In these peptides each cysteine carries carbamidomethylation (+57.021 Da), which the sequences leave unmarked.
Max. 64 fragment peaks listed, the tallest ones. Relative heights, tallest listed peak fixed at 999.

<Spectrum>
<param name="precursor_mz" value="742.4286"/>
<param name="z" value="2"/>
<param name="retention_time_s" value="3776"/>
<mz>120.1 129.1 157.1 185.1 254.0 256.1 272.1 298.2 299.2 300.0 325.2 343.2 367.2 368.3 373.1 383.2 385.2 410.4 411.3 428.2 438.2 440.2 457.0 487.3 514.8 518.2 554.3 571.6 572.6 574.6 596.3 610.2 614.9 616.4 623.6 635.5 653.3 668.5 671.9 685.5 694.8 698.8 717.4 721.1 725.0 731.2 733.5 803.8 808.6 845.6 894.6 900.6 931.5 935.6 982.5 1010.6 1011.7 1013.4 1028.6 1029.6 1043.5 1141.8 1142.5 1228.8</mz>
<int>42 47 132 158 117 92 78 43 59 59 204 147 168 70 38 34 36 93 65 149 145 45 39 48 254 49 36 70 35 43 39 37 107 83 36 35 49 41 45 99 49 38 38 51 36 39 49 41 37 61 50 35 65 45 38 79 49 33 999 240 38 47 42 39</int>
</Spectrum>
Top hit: ALASLPSLDELRAK
Probability: 0.99
Modifications: none
Molecular formula: C65H114N18O21
Calculated mass: 1482.8406 Da
Precursor mass error: +1.4 ppm
Backbone bonds with an ion: 7 of 13
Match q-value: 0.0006
Order taken from the database: A1-L2, S7-D9, L11-K14
What each peak is: 129.1 y1-18 | 157.1 a2 | 185.1 b2 | 256.1 b3 | 325.2 b4-18 | 343.2 b4 | 428.2 a5 | 438.2 b5-18 | 487.3 y4 | 514.8 y9^2 | 614.9 y11^2 | 616.4 y5 | 733.5 precursor-18^2 | 931.5 y8 | 1010.6 y9-18 | 1011.7 y9-18 iso1 | 1028.6 y9 | 1029.6 y9 iso1 | 1141.8 y10 | 1228.8 y11

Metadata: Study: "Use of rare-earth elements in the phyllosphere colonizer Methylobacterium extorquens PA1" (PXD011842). Origin (species): Methylorubrum extorquens PA1. The sample: strain: PA1; material: bacterial cells. Proteins were cut into peptides with trypsin. Spectra were recorded on Orbitrap Fusion using HCD fragmentation. Fragments were measured at unit resolution, so match them within 0.5 m/z.